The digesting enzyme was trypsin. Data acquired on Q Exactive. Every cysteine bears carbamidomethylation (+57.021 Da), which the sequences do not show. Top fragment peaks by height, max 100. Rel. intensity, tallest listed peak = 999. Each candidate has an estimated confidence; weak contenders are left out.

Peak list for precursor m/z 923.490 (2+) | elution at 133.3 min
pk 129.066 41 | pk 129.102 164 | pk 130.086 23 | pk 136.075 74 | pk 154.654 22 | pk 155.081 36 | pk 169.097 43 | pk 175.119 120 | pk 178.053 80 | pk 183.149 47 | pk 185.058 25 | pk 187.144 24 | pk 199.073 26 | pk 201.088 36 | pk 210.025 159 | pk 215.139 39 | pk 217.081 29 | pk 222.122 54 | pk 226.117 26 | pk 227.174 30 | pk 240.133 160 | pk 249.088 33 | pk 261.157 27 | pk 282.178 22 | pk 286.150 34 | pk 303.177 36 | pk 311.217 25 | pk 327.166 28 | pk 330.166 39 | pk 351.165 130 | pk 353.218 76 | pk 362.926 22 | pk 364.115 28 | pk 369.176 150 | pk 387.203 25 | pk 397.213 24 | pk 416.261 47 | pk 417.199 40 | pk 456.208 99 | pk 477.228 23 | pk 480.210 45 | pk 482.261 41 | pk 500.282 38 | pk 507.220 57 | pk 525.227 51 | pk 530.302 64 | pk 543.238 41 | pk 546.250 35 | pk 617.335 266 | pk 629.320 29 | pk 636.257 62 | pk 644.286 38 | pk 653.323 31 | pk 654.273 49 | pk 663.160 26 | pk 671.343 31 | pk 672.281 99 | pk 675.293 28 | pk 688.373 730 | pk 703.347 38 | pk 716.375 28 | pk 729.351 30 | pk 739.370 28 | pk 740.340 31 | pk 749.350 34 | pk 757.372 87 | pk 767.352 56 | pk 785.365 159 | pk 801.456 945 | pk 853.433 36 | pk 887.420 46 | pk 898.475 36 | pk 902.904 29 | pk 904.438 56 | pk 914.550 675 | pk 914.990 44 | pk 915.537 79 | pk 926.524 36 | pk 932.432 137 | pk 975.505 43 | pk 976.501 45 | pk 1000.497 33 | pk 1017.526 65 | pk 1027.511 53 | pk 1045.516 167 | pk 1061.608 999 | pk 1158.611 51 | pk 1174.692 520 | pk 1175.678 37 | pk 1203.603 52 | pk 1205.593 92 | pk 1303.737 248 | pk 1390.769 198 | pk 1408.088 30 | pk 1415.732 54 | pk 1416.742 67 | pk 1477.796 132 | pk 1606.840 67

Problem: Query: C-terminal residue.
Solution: R = arginine.

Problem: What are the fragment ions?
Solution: 1061.61 -> y9; 801.46 -> y7; 688.37 -> y6; 1174.69 -> y10; 617.34 -> y5; 1303.74 -> y11; 1390.77 -> y12; 1045.52 -> b9; 240.13 -> b2; 785.37 -> b7; 369.18 -> b3; 932.43 -> b8; 1477.80 -> y13; 351.17 -> b3-H2O; 175.12 -> y1; 456.21 -> b4; 672.28 -> b6; 757.37 -> a7; 1606.84 -> y14; 1017.53 -> a9; 530.30 -> y4; 904.44 -> a8; 767.35 -> b7-H2O; 222.12 -> b2-H2O; 1027.51 -> b9-H2O; 525.23 -> b5-H2O; 1158.61 -> b10; 654.27 -> b6-H2O; 416.26 -> y3; 543.24 -> b5; 417.20 -> int SSEL; 330.17 -> int SEL; 644.29 -> a6; 303.18 -> y2; 286.15 -> y2-NH3; 671.34 -> y6-NH3; 227.17 -> int II; 217.08 -> int ES; 261.16 -> int LF; 199.07 -> int ES-H2O

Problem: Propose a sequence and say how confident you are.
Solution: [Gln->pyro-Glu]-QKESSELFIIASNLQR
ID confidence: confident

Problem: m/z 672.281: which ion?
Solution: The m/z 672.281 peak is b6, meaning the first 6 residues (QKESSE), charge 1+.

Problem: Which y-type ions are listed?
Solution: y1, y2, y3, y4, y5, y6, y7, y9, y10, y11, y12, y13 and y14.

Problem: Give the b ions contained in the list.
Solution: b2, b3, b4, b5, b6, b7, b8, b9 and b10.

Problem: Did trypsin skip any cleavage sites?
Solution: The number of missed sites is 1: after K2.